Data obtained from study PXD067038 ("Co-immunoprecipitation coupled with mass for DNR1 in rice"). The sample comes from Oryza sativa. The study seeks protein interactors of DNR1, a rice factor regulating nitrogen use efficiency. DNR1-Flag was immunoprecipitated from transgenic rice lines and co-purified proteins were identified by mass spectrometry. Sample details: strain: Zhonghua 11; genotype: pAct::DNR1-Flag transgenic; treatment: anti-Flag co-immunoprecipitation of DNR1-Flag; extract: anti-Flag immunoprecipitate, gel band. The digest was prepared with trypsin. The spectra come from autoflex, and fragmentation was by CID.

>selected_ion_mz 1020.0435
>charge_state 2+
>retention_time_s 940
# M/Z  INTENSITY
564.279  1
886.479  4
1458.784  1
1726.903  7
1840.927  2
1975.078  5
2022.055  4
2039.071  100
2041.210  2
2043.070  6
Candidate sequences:
* VVNPGNPSGAFIPKPM[Oxidation]LER (confidence 90%)
PTMs: oxidation on M16 | Calculated mass: 2038.0670 Da | Precursor error: +2.7 ppm | Intensity explained: 87% | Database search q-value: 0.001 | Protein's organism: Oryza sativa | Observed mass: 2038.072 Da | Cleavage: one end was not made by the enzyme
Annotated peaks: 564.279 is y4+ | 886.479 is y7+ | 1458.784 is y13+ | 1726.903 is y16+ | 1840.927 is y17+ | 2039.071 is parent+